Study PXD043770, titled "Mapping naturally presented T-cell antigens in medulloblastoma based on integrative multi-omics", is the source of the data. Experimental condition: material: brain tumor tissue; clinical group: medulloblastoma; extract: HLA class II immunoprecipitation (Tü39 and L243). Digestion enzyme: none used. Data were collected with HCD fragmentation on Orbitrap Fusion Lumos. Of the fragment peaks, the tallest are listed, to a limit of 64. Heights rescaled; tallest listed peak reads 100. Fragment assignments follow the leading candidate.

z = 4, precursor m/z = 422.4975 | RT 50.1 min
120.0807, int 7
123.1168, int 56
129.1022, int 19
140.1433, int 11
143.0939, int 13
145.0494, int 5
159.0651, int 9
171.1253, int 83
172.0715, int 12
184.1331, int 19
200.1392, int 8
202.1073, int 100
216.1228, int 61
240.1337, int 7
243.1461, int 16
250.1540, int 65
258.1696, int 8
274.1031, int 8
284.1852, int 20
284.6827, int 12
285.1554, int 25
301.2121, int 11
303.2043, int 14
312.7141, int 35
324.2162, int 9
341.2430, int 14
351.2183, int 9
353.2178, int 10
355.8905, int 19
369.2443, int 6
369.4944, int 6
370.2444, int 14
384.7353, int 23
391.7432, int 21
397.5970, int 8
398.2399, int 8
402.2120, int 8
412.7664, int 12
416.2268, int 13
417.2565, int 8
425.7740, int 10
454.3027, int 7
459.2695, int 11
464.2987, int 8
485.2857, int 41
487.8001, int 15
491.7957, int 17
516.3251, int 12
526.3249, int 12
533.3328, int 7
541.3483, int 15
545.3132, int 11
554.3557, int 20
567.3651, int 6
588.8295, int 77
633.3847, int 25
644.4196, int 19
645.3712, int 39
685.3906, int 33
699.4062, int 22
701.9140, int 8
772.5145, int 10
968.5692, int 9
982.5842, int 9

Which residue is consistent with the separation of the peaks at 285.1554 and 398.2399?
The step is 113.0845; leucine or isoleucine (L/I) has residue mass 113.0841 and matches it.

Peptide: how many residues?
The peptide is 16 residues long.

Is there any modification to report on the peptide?
No.

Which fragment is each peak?
y5-NH3++ 250.1540
internal-SDA 274.1031
b3 285.1554
a4 370.2444
b4 398.2399
y4 417.2565
y9++ 487.8001
y5 516.3251
y10++ 545.3132
y11++ 588.8295
y6 644.4196
y12++ 645.3712
y13++ 701.9140
y7 772.5145

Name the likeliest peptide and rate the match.
* IGNIISDAMKKVGRKG	secure

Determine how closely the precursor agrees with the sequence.
We calculate m/z 422.4975, so the error is -0.1 ppm.

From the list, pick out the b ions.
b3 and b4.

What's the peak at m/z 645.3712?
m/z: 645.3712 | Ion: y12++ | Description: the last 12 residues (ISDAMKKVGRKG), charge 2+

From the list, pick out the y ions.
y4, y5, y6, y7, y9, y10, y11, y12 and y13.